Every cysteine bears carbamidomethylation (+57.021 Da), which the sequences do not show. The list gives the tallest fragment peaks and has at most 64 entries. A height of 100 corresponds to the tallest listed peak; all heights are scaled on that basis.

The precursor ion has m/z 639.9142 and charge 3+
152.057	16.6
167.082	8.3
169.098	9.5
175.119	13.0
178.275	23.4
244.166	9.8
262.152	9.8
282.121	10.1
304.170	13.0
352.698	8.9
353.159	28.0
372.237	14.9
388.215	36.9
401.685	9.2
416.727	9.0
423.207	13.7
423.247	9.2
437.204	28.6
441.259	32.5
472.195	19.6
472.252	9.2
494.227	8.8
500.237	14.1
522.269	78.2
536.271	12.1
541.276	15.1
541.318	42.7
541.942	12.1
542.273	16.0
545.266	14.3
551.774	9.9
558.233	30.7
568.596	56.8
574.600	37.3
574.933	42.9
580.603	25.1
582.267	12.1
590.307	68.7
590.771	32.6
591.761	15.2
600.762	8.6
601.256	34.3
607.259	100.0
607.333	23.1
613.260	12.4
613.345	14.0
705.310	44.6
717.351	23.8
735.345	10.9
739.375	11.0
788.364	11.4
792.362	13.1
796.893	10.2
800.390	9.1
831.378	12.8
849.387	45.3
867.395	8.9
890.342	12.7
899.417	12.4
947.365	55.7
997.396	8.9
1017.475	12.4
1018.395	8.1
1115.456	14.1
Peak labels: {"y1 +R": 175.119, "y2 +S": 262.152, "y4 +PY": 522.269, "y8": 890.342, "y9 +G": 947.365, "y10 +A": 1018.395, "y11 +P": 1115.456, "y11²⁺": 558.233, "b3 +SRK": 372.237, "y7-H3PO4": 735.345, "y8-H3PO4": 792.362, "y9-H3PO4": 849.387, "y11-H3PO4": 1017.475, "b4-H3PO4": 441.259, "b6-H3PO4": 705.310, "b6-H3PO4²⁺": 353.159, "b7-H3PO4²⁺": 401.685, "b8-H3PO4²⁺": 437.204, "b10-H3PO4²⁺": 494.227, "p-H3PO4³⁺": 607.259, "internal-PA": 169.098}
ID: SRKS[Phospho]PS[Phospho]PAGGGSS[Phospho]PYSR, likely; SRKS[Phospho]PS[Phospho]PAGGGS[Phospho]SPYSR, unlikely; S[Phospho]RKSPS[Phospho]PAGGGSS[Phospho]PYSR, unlikely

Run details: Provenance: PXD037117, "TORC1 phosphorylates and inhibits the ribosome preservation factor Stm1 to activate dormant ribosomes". The study's record names Saccharomyces cerevisiae and Homo sapiens. Recorded for this sample: extract: phosphopeptides (Fe(III)-IMAC enrichment). These spectra were measured on Orbitrap Fusion Lumos.